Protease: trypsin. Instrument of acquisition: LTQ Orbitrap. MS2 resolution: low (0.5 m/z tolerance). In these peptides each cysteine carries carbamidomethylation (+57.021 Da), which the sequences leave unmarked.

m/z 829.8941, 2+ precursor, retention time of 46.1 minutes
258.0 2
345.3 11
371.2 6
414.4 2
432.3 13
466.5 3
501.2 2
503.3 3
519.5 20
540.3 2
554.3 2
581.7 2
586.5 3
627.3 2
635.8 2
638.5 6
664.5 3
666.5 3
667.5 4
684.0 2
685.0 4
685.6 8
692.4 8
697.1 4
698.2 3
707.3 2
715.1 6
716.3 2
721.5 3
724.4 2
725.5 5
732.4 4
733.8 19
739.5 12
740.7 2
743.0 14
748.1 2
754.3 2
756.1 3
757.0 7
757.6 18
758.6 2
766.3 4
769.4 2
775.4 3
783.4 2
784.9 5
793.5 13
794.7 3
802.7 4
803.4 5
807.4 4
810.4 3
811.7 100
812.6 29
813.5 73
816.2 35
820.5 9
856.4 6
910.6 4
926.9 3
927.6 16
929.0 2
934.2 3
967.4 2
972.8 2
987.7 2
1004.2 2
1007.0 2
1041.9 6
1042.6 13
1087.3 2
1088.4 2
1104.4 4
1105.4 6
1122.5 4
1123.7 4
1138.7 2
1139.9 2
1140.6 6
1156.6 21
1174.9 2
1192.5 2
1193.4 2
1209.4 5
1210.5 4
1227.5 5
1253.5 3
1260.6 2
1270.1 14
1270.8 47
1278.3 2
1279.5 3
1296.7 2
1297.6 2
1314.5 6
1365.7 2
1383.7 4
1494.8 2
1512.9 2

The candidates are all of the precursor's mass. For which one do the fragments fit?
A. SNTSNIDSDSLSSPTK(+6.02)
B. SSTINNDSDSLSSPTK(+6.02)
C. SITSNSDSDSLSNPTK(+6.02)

B.

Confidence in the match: confident, 99%
Matched peaks:
1270.8 y(12)
1156.6 y(11)
927.6 y(9)
743.0 y(14)²⁺
1042.6 y(10)
371.2 b(4)-H2O
638.5 y(6)
725.5 y(7)
1383.7 y(13)
732.4 b(7)
503.3 b(5)
1138.7 y(11)-H2O
1365.7 y(13)-H2O